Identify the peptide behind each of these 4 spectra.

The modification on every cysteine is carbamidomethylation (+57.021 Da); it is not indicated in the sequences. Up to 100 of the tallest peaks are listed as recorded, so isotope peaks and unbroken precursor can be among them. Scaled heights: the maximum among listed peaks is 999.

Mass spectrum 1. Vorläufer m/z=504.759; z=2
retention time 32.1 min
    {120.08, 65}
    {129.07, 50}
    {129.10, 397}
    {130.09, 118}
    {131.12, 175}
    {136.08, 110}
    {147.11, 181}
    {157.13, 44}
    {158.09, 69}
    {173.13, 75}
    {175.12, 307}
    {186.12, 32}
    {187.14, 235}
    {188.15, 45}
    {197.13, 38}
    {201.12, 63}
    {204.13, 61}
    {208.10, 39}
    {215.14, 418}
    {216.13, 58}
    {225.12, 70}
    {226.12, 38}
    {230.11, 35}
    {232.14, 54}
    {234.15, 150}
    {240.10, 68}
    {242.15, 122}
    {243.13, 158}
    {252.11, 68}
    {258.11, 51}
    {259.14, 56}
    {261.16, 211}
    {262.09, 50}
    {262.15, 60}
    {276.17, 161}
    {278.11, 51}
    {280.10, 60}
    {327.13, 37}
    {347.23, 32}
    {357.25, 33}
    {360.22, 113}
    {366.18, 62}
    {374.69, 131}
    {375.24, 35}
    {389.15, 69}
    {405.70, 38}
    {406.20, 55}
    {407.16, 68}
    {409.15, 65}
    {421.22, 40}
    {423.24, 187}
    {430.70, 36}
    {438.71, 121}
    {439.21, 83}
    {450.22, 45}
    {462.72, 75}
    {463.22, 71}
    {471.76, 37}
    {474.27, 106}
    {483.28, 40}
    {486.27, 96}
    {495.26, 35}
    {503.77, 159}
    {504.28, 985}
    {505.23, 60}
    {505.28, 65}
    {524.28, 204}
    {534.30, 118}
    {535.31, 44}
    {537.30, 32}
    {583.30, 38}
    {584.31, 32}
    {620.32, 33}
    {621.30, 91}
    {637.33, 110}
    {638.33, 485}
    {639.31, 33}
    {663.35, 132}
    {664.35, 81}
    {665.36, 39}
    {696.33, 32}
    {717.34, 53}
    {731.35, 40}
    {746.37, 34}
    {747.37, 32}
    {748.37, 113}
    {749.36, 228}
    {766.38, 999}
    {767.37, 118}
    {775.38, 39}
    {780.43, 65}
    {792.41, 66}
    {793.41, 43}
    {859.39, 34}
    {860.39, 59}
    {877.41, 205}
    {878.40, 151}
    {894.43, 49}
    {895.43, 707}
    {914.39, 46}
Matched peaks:
  120.08 imm. F
  158.09 y1-NH3
  175.12 y1
  215.14 a2
  225.12 b2-H2O
  230.11 int(Q(+0.98)Q-CO)
  243.13 b2
  258.11 int(Q(+0.98)Q)
  259.14 y2-NH3
  276.17 y2
  374.69 y6-H2O++
  406.20 y3-NH3
  423.24 y3
  524.28 y4
  620.32 y5-H2O
  621.30 y5-NH3
  638.33 y5
  748.37 y6-H2O
  749.36 y6-NH3
  766.38 y6
  877.41 y7-H2O
  878.40 y7-NH3
  895.43 y7
Candidate: IQ(+0.98)QNTFTR
Posterior probability: 0.99
Alternative assignments: none
Calculated monoisotopic mass: 1007.5036 Da

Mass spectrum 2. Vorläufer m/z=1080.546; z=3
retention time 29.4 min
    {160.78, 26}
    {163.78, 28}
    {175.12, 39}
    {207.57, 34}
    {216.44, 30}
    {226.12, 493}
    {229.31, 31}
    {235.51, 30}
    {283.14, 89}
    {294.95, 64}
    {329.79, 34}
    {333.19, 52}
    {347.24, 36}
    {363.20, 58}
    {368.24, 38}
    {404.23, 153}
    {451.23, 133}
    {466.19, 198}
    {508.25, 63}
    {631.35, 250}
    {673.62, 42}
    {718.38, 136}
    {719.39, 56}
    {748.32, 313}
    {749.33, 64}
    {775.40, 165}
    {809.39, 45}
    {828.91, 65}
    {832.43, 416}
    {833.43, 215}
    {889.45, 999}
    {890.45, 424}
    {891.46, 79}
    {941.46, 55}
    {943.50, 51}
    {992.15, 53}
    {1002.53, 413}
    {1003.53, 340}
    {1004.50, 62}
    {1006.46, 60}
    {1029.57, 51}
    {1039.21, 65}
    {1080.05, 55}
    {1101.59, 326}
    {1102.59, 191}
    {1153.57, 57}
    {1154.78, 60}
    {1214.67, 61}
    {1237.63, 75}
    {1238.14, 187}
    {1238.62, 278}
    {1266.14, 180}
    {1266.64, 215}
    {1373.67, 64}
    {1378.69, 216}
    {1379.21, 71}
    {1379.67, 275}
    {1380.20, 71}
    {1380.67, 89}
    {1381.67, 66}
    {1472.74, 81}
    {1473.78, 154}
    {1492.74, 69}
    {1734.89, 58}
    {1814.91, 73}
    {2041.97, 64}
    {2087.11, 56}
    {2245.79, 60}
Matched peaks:
  175.12 y1
  226.12 int(PQ)
  283.14 int(PQG)
  333.19 y3
  363.20 int(PPPA)
  404.23 y4
  451.23 int(PQPQ)
  466.19 b4-NH3
  508.25 int(PQPQG)
  631.35 y7
  718.38 y8
  748.32 b7-NH3
  749.33 b7-NH3 isotope
  775.40 y9
  832.43 y10
  833.43 y10 isotope
  889.45 y11
  890.45 y11 isotope
  941.46 b9-H2O
  1002.53 y12
  1003.53 y12 isotope
  1101.59 y13
  1102.59 y13 isotope
  1214.67 y14
  1237.63 y27++
  1238.14 y27++ isotope
  1266.14 y28++
  1266.64 y28++ isotope
  1378.69 y30++
Candidate: QEPQPQGPPPAAGAVASYDYLVIGGGSGGLASAR via the M+1 peak
Posterior probability: 0.90
Alternative assignments: none
Calculated monoisotopic mass: 3237.6055 Da

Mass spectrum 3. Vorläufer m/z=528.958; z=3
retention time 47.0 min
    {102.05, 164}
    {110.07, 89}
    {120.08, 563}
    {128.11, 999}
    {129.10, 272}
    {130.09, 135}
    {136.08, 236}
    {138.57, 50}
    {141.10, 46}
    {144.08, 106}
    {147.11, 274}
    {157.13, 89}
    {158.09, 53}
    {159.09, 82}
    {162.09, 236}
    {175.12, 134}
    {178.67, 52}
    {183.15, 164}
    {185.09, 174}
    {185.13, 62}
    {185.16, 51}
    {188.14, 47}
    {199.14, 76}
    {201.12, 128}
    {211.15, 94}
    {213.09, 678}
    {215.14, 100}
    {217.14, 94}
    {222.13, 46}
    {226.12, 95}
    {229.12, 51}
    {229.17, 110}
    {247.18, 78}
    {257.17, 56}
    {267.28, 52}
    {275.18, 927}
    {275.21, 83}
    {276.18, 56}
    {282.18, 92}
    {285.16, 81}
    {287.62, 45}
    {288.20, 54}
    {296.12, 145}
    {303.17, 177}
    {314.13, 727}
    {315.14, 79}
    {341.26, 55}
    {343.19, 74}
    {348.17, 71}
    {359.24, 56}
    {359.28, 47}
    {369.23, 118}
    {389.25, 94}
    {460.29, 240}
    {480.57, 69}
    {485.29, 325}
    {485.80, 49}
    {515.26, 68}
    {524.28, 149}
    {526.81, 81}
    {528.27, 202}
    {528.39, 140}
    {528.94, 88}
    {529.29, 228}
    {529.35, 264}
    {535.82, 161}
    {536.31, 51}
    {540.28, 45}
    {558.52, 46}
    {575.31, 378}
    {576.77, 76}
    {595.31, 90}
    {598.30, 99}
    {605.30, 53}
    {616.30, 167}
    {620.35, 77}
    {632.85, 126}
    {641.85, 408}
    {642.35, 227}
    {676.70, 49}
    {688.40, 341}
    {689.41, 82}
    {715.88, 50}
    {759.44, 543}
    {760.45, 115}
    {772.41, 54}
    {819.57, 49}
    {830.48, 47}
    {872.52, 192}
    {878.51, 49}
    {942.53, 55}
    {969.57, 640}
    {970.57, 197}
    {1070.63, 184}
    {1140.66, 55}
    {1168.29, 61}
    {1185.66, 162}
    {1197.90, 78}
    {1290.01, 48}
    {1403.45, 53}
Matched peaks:
  120.08 imm. F
  128.11 a1
  129.10 y1-H2O
  130.09 y1-NH3
  147.11 y1
  157.13 int(LA-CO)
  183.15 int(PL-CO)
  185.09 int(PD-CO)
  185.13 int(LA)
  201.12 int(LD-CO)
  211.15 int(PL)
  213.09 int(PD)
  222.13 y4-NH3++
  229.12 int(LD)
  275.18 a2
  275.21 y2
  276.18 a2 isotope
  282.18 int(PLA)
  285.16 b2-H2O
  296.12 int(PDT-H2O)
  303.17 b2
  314.13 int(PDT)
  315.14 int(PDT) isotope
  389.25 y3
  460.29 y4
  485.29 y9++
  515.26 b4
  526.81 y10-H2O++
  535.82 y10++
  575.31 y5
  595.31 int(PDTPLA)
  616.30 b5
  632.85 y12-H2O++
  641.85 y12++
  642.35 y12++ isotope
  688.40 y6
  759.44 y7
  872.52 y8
  969.57 y9
  1070.63 y10
  1185.66 y11
Candidate: (+42.01)-LFPDTPLALDANKK
Posterior probability: 0.99
Alternative assignments: none
Calculated monoisotopic mass: 1583.8559 Da

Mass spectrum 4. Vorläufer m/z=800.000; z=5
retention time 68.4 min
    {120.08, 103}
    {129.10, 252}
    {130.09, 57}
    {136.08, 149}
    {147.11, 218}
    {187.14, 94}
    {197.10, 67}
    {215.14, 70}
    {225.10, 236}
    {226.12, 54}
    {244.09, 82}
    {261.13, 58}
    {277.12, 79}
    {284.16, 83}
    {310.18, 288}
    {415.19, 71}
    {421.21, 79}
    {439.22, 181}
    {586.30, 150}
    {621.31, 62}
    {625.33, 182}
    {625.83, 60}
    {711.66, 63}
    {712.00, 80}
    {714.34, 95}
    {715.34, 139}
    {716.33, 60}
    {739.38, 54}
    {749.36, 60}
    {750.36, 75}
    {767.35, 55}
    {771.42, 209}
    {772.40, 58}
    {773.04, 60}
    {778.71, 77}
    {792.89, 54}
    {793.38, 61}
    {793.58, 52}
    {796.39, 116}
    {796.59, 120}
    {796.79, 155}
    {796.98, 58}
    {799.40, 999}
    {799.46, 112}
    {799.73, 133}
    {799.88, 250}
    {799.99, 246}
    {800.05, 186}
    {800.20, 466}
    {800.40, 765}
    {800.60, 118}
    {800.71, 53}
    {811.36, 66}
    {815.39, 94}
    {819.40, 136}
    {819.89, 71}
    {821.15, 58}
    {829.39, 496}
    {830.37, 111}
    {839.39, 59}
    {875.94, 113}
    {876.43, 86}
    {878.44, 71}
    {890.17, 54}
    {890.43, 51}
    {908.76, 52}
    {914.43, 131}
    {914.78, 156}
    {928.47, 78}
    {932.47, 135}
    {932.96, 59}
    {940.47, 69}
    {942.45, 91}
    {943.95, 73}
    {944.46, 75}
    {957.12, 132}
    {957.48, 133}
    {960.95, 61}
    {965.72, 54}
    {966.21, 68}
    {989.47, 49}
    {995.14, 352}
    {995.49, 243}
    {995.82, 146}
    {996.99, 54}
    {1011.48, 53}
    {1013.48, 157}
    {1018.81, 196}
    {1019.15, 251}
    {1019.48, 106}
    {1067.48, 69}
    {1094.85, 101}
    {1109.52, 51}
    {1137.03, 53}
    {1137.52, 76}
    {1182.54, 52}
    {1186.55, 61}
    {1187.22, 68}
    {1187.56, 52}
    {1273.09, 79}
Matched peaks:
  120.08 imm. F
  129.10 y1-H2O
  130.09 y1-NH3
  136.08 imm. Y
  147.11 y1
  187.14 int(TI-CO)
  197.10 a2
  215.14 int(TI)
  225.10 b2
  244.09 int(EN)
  277.12 int(FE)
  310.18 y2
  415.19 b7++
  421.21 y3-H2O
  439.22 b4
  586.30 b5
  625.33 y10++
  625.83 y10++ isotope
  711.66 b18+++
  712.00 b18+++ isotope
  715.34 b6
  739.38 y12++
  749.36 b19+++
  750.36 y6
  796.39 p-H2O^5
  796.59 p-NH3^5
  796.79 p-NH3^5 isotope
  811.36 b7-H2O
  819.40 y13++
  829.39 b7
  875.94 y14++
  878.44 y7
  914.43 y22+++
  932.47 y15++
  932.96 y15++ isotope
  942.45 b8
  957.12 y23+++
  995.14 y24+++
  995.49 b9-H2O
  996.99 y16++
  1018.81 y25+++
  1019.15 y25+++ isotope
  1019.48 y25+++ 2nd isotope
  1109.52 b10-H2O
Candidate: HSTIFENLANKADRDQYELLCLDNTRKPVDEYK
Posterior probability: 0.99
Alternative assignments: none
Calculated monoisotopic mass: 3994.9483 Da

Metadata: The biological source of the sample is Homo sapiens. The enzyme used for digestion was trypsin. For these spectra the fragmentation method was HCD.